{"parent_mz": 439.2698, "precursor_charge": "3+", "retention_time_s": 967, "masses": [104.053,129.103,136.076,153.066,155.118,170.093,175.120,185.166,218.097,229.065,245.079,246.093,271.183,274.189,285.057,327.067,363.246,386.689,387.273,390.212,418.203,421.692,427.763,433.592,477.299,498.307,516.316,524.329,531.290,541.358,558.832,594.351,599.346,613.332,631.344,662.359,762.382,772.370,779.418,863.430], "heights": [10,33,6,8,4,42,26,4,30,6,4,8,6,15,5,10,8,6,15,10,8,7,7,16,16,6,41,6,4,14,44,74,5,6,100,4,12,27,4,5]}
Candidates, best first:
* KAYVEAIPLRR: 0.99
PTMs: none | Elemental formula: C60H102N18O15 | Precursor mass error: +7.9 ppm | Share of listed intensity explained: 34% | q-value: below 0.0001 | From protein: 3-oxoacyl-[acyl-carrier-protein] reductase (fabG, Q72CS7) | Neutral mass: 1314.788 Da | Order not fixed by the main ion series: P8-R10
Labelled peaks: 594.351 is y10(2+) | 558.832 is y9(2+) | 175.120 is y1 | 433.592 is prec-17(3+) | 477.299 is y8(2+) | 541.358 is y4 | 363.246 is y6(2+) | 427.763 is y7(2+) | 524.329 is y4-17 | 136.076 is imm(Y) | 271.183 is y4(2+) | 662.359 is b6
Probably co-isolated: NMDEIVR, charge 2, m/z 438.72; its peaks: 246.093 is b2 | 274.189 is y2 | 387.273 is y3 | 516.316 is y4 | 631.344 is y5 | 762.382 is y6

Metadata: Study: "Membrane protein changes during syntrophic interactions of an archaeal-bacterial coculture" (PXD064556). The study covers Nitratidesulfovibrio vulgaris str. Hildenborough and Methanococcus maripaludis S2. Experimental condition: material: whole cells; medium: CCMA medium, anaerobic, 37 °C; time: stationary phase. The peptides result from digestion with trypsin. Acquisition: HCD on Orbitrap Exploris 480.